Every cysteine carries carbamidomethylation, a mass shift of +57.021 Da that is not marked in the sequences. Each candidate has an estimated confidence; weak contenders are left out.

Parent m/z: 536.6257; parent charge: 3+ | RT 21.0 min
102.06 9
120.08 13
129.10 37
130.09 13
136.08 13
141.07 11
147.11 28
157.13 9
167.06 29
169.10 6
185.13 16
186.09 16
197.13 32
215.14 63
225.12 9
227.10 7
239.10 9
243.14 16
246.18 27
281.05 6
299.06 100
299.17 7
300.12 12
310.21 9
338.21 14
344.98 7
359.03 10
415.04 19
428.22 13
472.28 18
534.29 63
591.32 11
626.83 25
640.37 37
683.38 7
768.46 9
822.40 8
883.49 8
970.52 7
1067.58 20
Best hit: unassigned
Precursor neutral mass: 1606.855 Da

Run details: For digestion, trypsin was used. Instrument: Q Exactive HF (fragmentation by HCD).